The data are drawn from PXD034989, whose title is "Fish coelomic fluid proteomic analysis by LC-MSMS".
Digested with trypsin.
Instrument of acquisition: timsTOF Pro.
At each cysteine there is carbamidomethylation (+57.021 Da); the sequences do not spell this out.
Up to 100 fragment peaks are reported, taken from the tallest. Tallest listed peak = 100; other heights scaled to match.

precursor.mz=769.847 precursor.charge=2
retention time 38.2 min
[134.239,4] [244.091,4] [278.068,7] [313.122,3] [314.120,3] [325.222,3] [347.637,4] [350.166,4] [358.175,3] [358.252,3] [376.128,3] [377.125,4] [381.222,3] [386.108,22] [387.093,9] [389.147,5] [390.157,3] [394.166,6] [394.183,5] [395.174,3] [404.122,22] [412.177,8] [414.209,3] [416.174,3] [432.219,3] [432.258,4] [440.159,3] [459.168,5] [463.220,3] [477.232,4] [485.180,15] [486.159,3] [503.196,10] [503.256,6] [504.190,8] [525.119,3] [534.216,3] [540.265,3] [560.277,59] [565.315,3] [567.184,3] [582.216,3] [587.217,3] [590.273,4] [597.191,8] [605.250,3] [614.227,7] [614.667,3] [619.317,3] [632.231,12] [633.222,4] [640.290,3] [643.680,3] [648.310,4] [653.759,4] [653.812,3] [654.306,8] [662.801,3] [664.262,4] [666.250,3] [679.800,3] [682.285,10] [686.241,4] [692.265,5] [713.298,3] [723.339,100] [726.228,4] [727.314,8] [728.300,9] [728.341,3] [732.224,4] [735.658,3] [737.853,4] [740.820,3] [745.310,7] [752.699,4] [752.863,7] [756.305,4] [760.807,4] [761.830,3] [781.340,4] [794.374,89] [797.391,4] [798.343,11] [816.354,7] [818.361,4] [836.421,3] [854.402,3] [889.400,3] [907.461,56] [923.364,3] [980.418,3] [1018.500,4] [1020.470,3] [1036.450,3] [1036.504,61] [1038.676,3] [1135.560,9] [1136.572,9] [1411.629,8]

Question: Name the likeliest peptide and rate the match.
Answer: ENCVELAYGAEQR
Probability: 0.99

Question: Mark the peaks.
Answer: 244.09: b2; 376.13: a3; 386.11: b3-H2O; 387.09: b3-NH3; 389.15: int CVE; 404.12: b3; 414.21: y3-H2O; 432.22: y3; 477.23: int ELAY; 485.18: b4-H2O; 486.16: b4-NH3; 503.20: b4; 503.26: y4; 560.28: y5; 614.23: b5-H2O; 632.23: b5; 648.31: y11^2; 723.34: y6; 727.31: b6-H2O; 745.31: b6; 794.37: y7; 798.34: b7-H2O; 816.35: b7; 907.46: y8; 1018.50: y9-H2O; 1036.50: y9; 1135.56: y10; 1136.57: y10 iso1

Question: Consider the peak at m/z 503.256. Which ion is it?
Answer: At m/z 503.256 the ion is y4, which denotes the last 4 residues (AEQR), charge 1+.